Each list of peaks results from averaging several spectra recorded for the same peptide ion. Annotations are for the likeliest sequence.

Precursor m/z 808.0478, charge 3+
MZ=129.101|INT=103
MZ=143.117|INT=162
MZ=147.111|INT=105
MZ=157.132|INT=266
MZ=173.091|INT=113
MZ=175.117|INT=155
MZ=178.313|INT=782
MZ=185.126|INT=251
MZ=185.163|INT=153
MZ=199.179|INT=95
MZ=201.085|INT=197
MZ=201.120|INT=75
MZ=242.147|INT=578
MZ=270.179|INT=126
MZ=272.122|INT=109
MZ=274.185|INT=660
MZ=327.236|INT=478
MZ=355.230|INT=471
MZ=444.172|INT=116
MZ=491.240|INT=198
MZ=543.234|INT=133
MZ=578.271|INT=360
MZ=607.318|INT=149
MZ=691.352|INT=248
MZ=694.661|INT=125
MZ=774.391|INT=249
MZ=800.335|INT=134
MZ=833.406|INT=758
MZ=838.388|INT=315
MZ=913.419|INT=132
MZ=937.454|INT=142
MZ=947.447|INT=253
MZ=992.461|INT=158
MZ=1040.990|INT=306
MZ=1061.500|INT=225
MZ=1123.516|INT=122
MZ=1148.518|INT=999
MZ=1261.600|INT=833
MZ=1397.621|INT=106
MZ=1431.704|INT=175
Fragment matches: y1-H2O = 129.10, y1 = 147.11, a2 = 173.09, b2 = 201.09, y2-NH3 = 201.12, b3 = 272.12, b5 = 444.17, y5 = 491.24, b6 = 543.23, y6 = 578.27, y7 = 691.35, y8-CH4SO = 774.39, b9 = 800.34, y8 = 838.39, b10 = 913.42, y9 = 937.45, y11 = 1123.52
Candidate peptides:
#1 AEAGDVAN(deam)AILDGTDAVM(ox)LSGESAK (confidence 0.99)
Modified residues: deamidation on N8 and oxidation on M18
Formula: C99H164N26O42S
Monoisotopic mass: 2421.1217 Da
Protein: Pyruvate kinase I (pykF, P0AD61)
Location: 293-317
Species: Escherichia coli

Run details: Sample from Escherichia coli. Fragmentation mode: HCD.